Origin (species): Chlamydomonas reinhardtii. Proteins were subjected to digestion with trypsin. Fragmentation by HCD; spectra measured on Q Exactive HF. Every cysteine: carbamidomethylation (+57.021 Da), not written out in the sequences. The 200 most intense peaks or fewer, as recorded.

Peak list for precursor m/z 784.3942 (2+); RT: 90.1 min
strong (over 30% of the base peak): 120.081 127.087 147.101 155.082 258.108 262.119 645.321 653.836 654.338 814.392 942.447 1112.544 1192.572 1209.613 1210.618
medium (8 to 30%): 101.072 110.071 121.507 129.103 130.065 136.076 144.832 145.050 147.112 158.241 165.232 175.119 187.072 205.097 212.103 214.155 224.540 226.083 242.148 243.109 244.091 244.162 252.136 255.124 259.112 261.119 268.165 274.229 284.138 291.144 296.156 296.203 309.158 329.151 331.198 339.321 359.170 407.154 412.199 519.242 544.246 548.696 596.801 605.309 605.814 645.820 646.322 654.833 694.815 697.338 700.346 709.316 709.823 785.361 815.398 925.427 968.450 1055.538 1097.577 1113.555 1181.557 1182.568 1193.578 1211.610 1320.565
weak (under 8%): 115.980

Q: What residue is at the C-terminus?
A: Asparagine (N)

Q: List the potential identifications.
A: FGGPPGLQNRPWQN
Assignment confidence: near certain, 99%

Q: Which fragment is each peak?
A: [(120.081, "immonium F"), (1209.613, "y10+"), (653.836, "y11++"), (654.338, "y11++ M+1"), (1210.618, "y10+ M+1"), (127.087, "internal-GP-CO"), (942.447, "y7+"), (645.321, "b12-H2O++"), (262.119, "b3+"), (155.082, "internal-GP"), (814.392, "y6+"), (1112.544, "y9+"), (1192.572, "y10-NH3+"), (605.309, "y10++"), (1193.578, "y10-NH3+ M+1"), (214.155, "internal-LQ-CO"), (212.103, "internal-GGP"), (1113.555, "y9+ M+1"), (596.801, "y10-NH3++"), (261.119, "y2+"), (925.427, "y7-NH3+"), (205.097, "b2+"), (700.346, "y5+"), (645.820, "b12-H2O++ M+1"), (284.138, "internal-PW"), (544.246, "y4+"), (815.398, "y6+ M+1"), (412.199, "internal-PWQ"), (243.109, "y2-H2O+"), (309.158, "internal-GGPP"), (646.322, "b12-H2O++ M+2"), (101.072, "immonium Q"), (244.091, "y2-NH3+"), (268.165, "internal-PGL"), (1055.538, "y8+"), (252.136, "internal-GPP"), (242.148, "internal-LQ"), (359.170, "b4+"), (605.814, "y10++ M+1")]

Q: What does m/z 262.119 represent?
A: That's b3+ at m/z 262.119, in other words the first 3 residues (FGG), charge 1+.

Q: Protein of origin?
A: Uncharacterized protein (CHLRE_08g358561v5, A0A2K3DGA2), residues 52 to 65.

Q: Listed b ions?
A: b2, b3 and b4.

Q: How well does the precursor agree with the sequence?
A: That is an error of +3.0 ppm, since the calculated m/z is 784.3919.